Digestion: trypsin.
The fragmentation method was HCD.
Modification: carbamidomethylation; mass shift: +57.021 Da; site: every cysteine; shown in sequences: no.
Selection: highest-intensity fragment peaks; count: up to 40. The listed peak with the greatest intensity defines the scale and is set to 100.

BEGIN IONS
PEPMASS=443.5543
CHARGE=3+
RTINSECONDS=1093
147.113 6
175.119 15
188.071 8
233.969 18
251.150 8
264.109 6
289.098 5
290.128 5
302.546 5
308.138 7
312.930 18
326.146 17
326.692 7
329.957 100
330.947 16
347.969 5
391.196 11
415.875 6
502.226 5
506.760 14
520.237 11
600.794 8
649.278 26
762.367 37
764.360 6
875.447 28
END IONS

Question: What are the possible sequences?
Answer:
1) GASTHILEESER: very strong, 99%

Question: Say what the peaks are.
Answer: y1 175.119 | y3 391.196 | y4 520.237 | y5 649.278 | y6 762.367 | y7 875.447 | y8^2 506.760 | y10^2 600.794 | y4-H2O 502.226 | internal STH-H2O 308.138 | internal STH 326.146

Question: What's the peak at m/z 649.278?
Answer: That's y5 at m/z 649.278, in other words the last 5 residues (EESER), charge 1+.